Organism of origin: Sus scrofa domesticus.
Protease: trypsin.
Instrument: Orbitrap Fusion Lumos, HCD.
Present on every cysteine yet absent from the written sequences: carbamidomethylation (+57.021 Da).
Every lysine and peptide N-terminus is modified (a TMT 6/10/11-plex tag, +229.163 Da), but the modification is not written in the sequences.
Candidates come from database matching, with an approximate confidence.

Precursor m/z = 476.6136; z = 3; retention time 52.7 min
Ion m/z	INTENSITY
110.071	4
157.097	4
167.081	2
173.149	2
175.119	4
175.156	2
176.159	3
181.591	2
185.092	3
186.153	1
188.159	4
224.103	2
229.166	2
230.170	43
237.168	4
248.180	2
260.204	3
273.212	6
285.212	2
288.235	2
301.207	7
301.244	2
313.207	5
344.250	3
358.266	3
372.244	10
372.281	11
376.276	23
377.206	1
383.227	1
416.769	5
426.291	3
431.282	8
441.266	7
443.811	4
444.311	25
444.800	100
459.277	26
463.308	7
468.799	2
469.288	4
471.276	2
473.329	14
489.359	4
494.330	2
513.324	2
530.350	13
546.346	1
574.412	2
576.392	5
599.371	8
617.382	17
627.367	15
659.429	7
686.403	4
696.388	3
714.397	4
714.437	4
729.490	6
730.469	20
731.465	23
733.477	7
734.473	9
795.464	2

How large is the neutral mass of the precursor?
The value is 1426.819 Da, the product of (m/z − 1.00728) and 3.

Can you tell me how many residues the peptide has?
Peptide length = 11 residues.

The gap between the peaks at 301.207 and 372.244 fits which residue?
Spacing 71.037 -> alanine (A), residue mass 71.037.

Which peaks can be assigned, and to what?
| m/z | ion |
|---|---|
| 230.170 | whole tag |
| 237.168 | y2++ |
| 273.212 | a1 |
| 301.207 | b1 |
| 344.250 | a2 |
| 358.266 | y1-H2O |
| 372.244 | b2 |
| 376.276 | y1 |
| 431.282 | a3 |
| 441.266 | b3-H2O |
| 459.277 | b3 |
| 473.329 | y2 |
| 513.324 | y3-NH3 |
| 530.350 | y3 |
| 599.371 | y4-H2O |
| 617.382 | y4 |
| 627.367 | b5 |
| 686.403 | a6 |
| 696.388 | b6-H2O |
| 714.397 | b6 |
| 714.437 | y5 |

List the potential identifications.
AASPASPSGPK
Probability correct: 0.99
Could also be: none

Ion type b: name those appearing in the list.
b1, b2, b3, b5 and b6.

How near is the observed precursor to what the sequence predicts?
The calculated m/z is 476.6135, so the error is +0.3 ppm.